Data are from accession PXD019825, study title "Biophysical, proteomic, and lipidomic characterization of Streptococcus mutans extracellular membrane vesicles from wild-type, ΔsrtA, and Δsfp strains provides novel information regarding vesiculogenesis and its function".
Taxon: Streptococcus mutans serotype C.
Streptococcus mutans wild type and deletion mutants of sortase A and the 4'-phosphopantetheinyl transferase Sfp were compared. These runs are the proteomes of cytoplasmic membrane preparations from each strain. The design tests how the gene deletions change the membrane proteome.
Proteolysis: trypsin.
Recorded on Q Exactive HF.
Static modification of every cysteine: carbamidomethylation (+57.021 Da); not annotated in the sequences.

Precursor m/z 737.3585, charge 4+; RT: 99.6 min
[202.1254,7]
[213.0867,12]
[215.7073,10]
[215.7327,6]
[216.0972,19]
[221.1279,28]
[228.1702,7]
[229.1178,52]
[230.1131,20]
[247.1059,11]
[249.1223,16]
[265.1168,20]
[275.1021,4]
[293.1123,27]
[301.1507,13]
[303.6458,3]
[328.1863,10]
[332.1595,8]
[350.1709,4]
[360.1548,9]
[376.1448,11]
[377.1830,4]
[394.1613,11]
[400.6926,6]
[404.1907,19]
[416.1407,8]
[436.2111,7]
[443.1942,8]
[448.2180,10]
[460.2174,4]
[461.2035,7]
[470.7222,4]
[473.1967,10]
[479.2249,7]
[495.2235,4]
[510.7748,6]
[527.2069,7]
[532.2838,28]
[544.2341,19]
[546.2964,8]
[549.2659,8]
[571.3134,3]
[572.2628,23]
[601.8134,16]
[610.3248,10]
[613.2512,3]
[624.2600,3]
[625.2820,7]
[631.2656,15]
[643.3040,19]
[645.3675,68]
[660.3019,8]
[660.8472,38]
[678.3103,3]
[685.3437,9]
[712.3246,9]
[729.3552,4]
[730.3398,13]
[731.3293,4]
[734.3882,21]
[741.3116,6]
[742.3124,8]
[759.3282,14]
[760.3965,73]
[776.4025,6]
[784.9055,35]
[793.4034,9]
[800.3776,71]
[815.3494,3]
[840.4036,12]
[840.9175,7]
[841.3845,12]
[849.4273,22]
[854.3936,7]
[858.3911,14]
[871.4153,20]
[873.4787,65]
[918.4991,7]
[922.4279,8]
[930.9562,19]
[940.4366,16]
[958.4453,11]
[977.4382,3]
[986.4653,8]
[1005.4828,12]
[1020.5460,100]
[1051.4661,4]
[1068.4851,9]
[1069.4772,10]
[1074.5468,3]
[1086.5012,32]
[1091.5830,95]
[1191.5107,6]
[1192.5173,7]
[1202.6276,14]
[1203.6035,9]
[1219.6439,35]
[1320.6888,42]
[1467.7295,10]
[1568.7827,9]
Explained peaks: SQ internal = 216.0972 | TF-CO internal = 221.1279 | VK internal = 228.1702 | b2 = 229.1178 | TQ internal = 230.1131 | TF internal = 249.1223 | YE-CO internal = 265.1168 | YE-H2O internal = 275.1021 | YE internal = 293.1123 | TQA internal = 301.1507 | b3 = 328.1863 | TFT-H2O internal = 332.1595 | TFT internal = 350.1709 | FTQ internal = 377.1830 | YET internal = 394.1613 | b7 2+ = 400.6926 | y3 = 404.1907 | DNDA internal = 416.1407 | b8 2+ = 436.2111 | FTQA internal = 448.2180 | b9-H2O 2+ = 470.7222 | KDND internal = 473.1967 | y8 2+ = 510.7748 | y4 = 532.2838 | y9 2+ = 546.2964 | b5 = 571.3134 | y10-NH3 2+ = 601.8134 | y10 2+ = 610.3248 | b11 2+ = 625.2820 | y5 = 645.3675 | y11 2+ = 660.8472 | b13-H2O 2+ = 731.3293 | y12 2+ = 734.3882 | y6 = 760.3965 | y13 2+ = 784.9055 | b7 = 800.3776 | y14-NH3 2+ = 840.9175 | y14 2+ = 849.4273 | b8-NH3 = 854.3936 | b8 = 871.4153 | y7 = 873.4787 | y15 2+ = 930.9562 | b9-H2O = 940.4366 | b9 = 958.4453 | y8 = 1020.5460 | b10-H2O = 1068.4851 | b10-NH3 = 1069.4772 | y9-NH3 = 1074.5468 | b10 = 1086.5012 | y9 = 1091.5830 | y10 = 1219.6439 | y11 = 1320.6888
Likeliest peptide: DIVKDNDASQYETFTQAFIDLKNDR (confidence 99%)
Precursor error: +0.2 ppm; Intensity explained: 74%; Backbone bonds with an ion: 19 of 24; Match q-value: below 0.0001; Species: Streptococcus mutans; Neutral mass: 2945.405 Da